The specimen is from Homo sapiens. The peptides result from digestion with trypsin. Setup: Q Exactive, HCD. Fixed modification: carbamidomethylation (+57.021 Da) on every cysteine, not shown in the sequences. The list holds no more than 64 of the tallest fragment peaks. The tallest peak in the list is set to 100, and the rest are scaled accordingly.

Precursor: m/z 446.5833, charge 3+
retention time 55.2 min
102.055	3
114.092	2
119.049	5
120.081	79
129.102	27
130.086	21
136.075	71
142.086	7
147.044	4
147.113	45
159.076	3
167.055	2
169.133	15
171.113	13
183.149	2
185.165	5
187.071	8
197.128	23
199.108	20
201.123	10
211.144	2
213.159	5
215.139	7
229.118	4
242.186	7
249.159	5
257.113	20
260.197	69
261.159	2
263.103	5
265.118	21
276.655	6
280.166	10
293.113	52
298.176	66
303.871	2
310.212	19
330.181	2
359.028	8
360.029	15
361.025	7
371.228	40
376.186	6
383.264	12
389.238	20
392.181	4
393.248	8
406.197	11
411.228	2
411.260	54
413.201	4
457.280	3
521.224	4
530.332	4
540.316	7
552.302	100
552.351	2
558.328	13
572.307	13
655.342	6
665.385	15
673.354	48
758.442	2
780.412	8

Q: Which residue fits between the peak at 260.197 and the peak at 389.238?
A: The gap comes to 129.041. The residue that fits is glutamate (E), residue mass 129.043.

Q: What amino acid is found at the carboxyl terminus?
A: Lysine, i.e. K.

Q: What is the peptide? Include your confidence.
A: TPVLFDIYEIK
Estimated probability: 0.99

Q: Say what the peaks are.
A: y4+ at 552.30 | Imm-F at 120.08 | Imm-Y at 136.08 | y2+ at 260.20 | b3+ at 298.18 | b4+ at 411.26 | int YE at 293.11 | b6+ at 673.35 | y1+ at 147.11 | y3-H2O+ at 371.23 | y1-H2O+ at 129.10 | int PV at 197.13 | y1-NH3+ at 130.09 | int YE-CO at 265.12 | b2+ at 199.11 | y3+ at 389.24 | int PVL at 310.21 | y5+ at 665.39 | int PV-CO at 169.13 | int PVLFD at 572.31 | a2+ at 171.11 | b5+ at 558.33 | a4+ at 383.26 | int IYE at 406.20 | int DI-CO at 201.12 | b3-H2O+ at 280.17 | b4-H2O+ at 393.25 | y6+ at 780.41 | b5-H2O+ at 540.32 | y2-H2O+ at 242.19 | y4++ at 276.66 | b6-H2O+ at 655.34 | int LFD at 376.19 | int FD at 263.10 | int VL-CO at 185.17 | int VL at 213.16 | a5+ at 530.33 | int DIY at 392.18 | int DI at 229.12 | int DIYE at 521.22 | Imm-E at 102.06 | int PVLF at 457.28 | int LF at 261.16